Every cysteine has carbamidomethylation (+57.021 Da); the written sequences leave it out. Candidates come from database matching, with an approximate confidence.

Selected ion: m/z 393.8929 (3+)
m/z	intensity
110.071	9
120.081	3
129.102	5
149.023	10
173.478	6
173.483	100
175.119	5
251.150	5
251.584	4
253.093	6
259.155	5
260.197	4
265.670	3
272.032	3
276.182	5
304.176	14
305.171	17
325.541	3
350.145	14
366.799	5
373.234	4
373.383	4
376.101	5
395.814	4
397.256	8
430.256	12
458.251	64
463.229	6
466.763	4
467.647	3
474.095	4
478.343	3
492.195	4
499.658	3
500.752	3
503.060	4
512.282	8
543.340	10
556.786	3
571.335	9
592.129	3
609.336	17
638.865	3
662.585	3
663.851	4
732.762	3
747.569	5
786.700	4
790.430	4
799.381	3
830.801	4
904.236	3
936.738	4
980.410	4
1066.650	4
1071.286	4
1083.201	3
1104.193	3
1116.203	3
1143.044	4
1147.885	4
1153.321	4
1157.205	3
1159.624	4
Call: RFPGLPDHLK, very high, 99%
Modifications: none
Elemental formula: C55H86N16O13
Precursor mass error: +0.7 ppm
Explained intensity: 42%
Bond coverage: 6 of 9
Organism: Chlamydomonas reinhardtii
Annotation:
immonium H: 110.071
immonium F: 120.081
y1-18: 129.102
y2: 260.197
a2: 276.182
b2: 304.176
y5^2+: 305.171
int. PDH: 350.145
a3: 373.234
y3: 397.256
a4: 430.256
b4: 458.251
int. LPDH: 463.229
y4: 512.282
a5: 543.340
b5: 571.335
y5: 609.336

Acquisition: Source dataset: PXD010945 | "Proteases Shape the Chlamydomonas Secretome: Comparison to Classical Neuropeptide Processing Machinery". The material is from Chlamydomonas reinhardtii. Experimental condition: material: soluble secretome of mating gametes; extract: SDS-PAGE gel slice, tryptic digest. The sample was digested using trypsin. Data were collected with HCD fragmentation on Orbitrap Fusion.